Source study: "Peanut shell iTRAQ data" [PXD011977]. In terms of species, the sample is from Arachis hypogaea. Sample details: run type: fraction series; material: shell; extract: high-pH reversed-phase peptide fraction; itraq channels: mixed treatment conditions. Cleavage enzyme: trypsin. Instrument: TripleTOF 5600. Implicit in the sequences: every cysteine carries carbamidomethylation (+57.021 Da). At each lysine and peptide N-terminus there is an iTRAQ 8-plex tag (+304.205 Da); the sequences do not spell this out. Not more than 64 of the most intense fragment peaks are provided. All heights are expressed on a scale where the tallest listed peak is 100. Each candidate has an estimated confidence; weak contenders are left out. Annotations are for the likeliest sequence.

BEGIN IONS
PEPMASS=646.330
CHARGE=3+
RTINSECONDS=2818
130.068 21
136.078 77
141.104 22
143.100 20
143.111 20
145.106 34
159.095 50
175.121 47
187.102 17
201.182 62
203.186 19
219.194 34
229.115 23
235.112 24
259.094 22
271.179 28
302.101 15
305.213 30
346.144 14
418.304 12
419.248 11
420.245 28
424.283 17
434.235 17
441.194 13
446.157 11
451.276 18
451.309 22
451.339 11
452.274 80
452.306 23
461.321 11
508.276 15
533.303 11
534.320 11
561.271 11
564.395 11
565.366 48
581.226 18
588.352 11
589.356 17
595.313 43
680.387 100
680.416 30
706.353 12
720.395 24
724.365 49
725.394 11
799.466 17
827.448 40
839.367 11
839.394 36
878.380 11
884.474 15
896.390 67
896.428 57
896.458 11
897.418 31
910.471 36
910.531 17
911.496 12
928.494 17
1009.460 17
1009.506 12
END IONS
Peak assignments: 136.08 imm Y, 175.12 y1, 271.18 y2-NH3, 302.10 int. GDE, 305.21 cleaved tag, 424.28 a1, 434.24 y3-NH3, 452.27 b1, 565.37 b2, 595.31 y5, 680.39 b3, 706.35 y6-H2O, 724.37 y6, 799.47 a4, 827.45 b4, 839.39 y7, 896.43 y8, 928.49 b5, 1009.51 y9
Peptide matches:
1. FIDFTIGDESGYIR, 99%
Modified residues: only the fixed ones | Molecular formula: C82[13C]7H133N20[15N]O27 | Calculated monoisotopic mass: 1935.9885 Da | Intensity explained: 44% | Bonds covered: 10 of 13 | Source protein: La protein (Ahy_B10g104983, A0A444X700) | Observed mass: 1935.968 Da